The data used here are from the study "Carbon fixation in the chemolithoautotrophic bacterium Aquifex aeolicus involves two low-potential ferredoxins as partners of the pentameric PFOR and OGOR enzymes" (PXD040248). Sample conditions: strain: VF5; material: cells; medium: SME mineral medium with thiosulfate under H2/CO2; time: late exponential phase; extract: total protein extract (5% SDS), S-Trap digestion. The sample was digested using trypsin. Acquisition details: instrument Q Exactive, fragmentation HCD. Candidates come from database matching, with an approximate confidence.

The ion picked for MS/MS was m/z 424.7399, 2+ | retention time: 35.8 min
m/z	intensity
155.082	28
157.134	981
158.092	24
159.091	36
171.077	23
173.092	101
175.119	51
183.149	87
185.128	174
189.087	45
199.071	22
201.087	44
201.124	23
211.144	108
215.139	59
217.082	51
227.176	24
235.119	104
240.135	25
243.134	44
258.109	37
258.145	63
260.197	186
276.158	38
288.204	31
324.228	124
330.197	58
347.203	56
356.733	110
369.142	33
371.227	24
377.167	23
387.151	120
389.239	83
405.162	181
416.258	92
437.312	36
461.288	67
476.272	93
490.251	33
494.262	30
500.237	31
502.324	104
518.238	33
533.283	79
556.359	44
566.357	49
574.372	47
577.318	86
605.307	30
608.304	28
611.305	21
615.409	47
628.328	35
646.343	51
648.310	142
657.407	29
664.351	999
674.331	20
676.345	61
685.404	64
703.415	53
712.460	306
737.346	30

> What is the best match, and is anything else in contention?
AISTSEIK
Certainty: 99%

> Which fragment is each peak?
{"260.197": "y2", "389.239": "y3", "476.272": "y4", "577.318": "y5", "664.351": "y6", "185.128": "b2", "371.227": "y3-H2O", "646.343": "y6-H2O", "157.134": "a2", "171.077": "int. ST-H2O", "189.087": "int. ST", "199.071": "int. SE-H2O", "201.124": "int. IS", "215.139": "int. EI-CO", "217.082": "int. SE", "243.134": "int. EI", "405.162": "int. STSE"}
Looks chimeric with: HPIILEK, 2+, precursor 425.26. Ions: b2 235.119, y2 276.158, b4 461.288, y4 502.324, b5 574.372, y5 615.409, b6 703.415, y6 712.460